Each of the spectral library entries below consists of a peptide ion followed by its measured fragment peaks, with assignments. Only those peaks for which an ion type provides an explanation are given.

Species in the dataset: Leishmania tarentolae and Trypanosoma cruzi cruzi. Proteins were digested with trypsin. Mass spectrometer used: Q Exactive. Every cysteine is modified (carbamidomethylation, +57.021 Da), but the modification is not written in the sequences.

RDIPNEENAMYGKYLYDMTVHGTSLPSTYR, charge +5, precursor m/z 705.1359
272.136,316 b2
312.161,557 y5(2+)
385.219,999 b3
520.243,228 b9(2+)
526.266,257 y4
559.784,312 y10(2+)
596.314,615 b5
623.315,883 y5
697.361,156 a6
725.357,679 b6
730.359,142 y19(3+)
784.711,155 y20(3+)
785.050,348 y20(3+)+i
823.425,185 y7
828.400,187 y21(3+)
852.070,146 y22(3+)
854.401,375 b7
864.403,199 y15(2+)
864.907,247 y15(2+)+i
920.950,188 y16(2+)
921.449,288 y16(2+)+i
968.445,153 b8
981.499,624 y9
1002.476,185 y17(2+)
1002.982,420 y17(2+)+i
1039.481,155 b9
1118.558,300 y10
Est. probability: 99%

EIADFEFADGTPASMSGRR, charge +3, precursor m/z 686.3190
175.119,80 y1
187.071,104 internal AD
215.139,896 a2
225.123,80 b2-H2O
243.134,181 b2
249.122,64 internal FE-CO
277.120,162 internal FE
296.160,130 b3-H2O
334.138,66 internal ADF
411.187,210 b4-H2O
431.220,199 y8(2+)
463.180,61 internal ADFE
510.256,999 y10(2+)
567.771,133 y11(2+)
603.290,319 y12(2+)
676.821,790 y13(2+)
732.338,97 y14-H2O(2+)
741.342,445 y14(2+)
814.879,443 y15(2+)
815.379,545 y15(2+)+i
844.410,130 y8-NH3
861.434,96 y8
872.395,262 y16(2+)
872.889,421 y16(2+)+i
907.910,585 y17(2+)
908.409,759 y17(2+)+i
Est. probability: 99%

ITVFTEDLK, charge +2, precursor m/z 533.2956
74.061,23 immonium T
84.081,42 immonium K-NH3
86.097,999 immonium L/I
120.081,71 immonium F
129.102,62 y1-H2O
130.086,22 y1-NH3
147.113,57 y1
173.128,85 internal TV-CO
187.144,249 a2
197.128,76 b2-H2O
201.123,19 internal TV
215.139,118 b2
260.197,41 y2
296.197,27 b3-H2O
493.192,83 internal FTED
752.382,118 y6
851.454,127 y7
952.501,68 y8
Est. probability: 99%

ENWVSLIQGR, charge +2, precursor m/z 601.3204
84.045,82 immonium E-H2O
159.092,412 immonium W
175.118,46 y1
216.099,31 a2
226.082,166 b2-H2O
232.141,73 y2
244.092,269 b2
343.171,64 y3-NH3
360.199,104 y3
412.163,147 b3-H2O
430.171,99 b3
473.283,189 y4
586.367,99 y5
673.399,999 y6
772.467,440 y7
958.548,179 y8
Est. probability: 99%